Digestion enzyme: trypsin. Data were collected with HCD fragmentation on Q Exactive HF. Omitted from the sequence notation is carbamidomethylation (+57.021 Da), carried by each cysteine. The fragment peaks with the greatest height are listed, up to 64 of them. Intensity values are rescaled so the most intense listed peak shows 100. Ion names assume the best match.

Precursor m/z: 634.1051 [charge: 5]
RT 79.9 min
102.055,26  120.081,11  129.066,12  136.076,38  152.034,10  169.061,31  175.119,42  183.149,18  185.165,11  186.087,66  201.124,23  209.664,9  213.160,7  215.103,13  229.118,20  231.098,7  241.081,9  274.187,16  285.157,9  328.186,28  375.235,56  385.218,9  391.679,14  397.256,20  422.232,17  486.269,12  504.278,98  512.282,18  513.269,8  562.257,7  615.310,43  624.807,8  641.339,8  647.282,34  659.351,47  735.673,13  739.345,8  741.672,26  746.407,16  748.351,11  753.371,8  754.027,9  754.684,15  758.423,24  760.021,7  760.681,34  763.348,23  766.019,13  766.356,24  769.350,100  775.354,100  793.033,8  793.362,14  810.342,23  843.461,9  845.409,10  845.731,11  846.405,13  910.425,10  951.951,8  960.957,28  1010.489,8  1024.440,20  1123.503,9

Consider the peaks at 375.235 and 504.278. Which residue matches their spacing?
The spacing of 129.043 matches glutamate (E), whose residue mass is 129.043.

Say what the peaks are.
m/z 175.119: y1 +R
m/z 274.187: y2 +V
m/z 375.235: y3 +T
m/z 504.278: y4 +E
m/z 746.407: y6 +IE
m/z 843.461: y7 +P
m/z 422.232: y7(2+)
m/z 753.371: y19(3+)
m/z 385.218: b3 +RLD
m/z 647.282: b5 +M(ox)D
m/z 810.342: b6 +Y
m/z 1024.440: b8 +VD
m/z 1123.503: b9 +V
m/z 562.257: b9(2+)
m/z 741.672: b18(3+)
m/z 775.354: b19(3+) +T
m/z 845.409: b21(3+) +PI
m/z 486.269: y4-18
m/z 615.310: y5-18
m/z 185.165: internal-VL-28
m/z 201.124: internal-TV
m/z 213.160: internal-VL
m/z 215.103: internal-VD
m/z 229.118: internal-LD
m/z 231.098: internal-ET
m/z 328.186: internal-DVL
m/z 102.055: immonium E
m/z 136.076: immonium Y

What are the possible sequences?
RLDM(ox)DYVDVLYCHRPDASTPIEETVR 99%

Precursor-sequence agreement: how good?
The expected m/z is 634.1045, making the error +1.0 ppm.

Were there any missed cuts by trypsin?
Number missed: 1, directly after R1.

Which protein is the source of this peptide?
Probable voltage-gated potassium channel subunit beta (KAB1, O23016), residues 110 to 135.